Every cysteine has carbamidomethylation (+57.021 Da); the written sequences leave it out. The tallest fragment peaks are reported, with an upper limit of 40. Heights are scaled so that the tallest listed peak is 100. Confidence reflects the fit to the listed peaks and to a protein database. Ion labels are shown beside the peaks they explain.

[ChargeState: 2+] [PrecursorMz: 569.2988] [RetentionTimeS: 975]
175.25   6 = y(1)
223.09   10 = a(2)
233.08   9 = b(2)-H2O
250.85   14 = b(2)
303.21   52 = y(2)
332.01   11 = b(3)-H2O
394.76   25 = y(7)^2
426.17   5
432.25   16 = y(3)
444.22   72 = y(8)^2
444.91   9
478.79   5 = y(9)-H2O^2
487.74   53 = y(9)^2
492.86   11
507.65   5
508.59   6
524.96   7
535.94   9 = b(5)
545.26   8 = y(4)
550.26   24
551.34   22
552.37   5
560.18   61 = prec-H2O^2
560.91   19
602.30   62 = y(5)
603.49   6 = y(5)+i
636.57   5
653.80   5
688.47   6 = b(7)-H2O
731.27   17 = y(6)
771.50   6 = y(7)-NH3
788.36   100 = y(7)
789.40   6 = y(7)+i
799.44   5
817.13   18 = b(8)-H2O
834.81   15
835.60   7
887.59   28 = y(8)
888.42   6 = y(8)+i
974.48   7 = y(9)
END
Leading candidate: YSVGEGIEKR
How sure: 99%
Modifications: none
Mass error: +0.4 ppm
Matched intensity: 80%
Backbone bonds with an ion: 9 of 9
Protein: Elongation factor Ts (tsf, A0A2T5IK99)

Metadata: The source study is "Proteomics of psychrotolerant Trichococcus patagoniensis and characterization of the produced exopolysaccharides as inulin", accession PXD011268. The biological material was derived from Trichococcus patagoniensis. The sample: strain: DSM 18806T; material: cells; treatment: growth at 30 °C; extract: French press lysate, in-gel tryptic digest; fraction: gel slice c. Proteolysis was carried out with trypsin. Spectra from LTQ Orbitrap, fragmentation method CID. Fragment masses are of low resolution, good to about 0.5 m/z.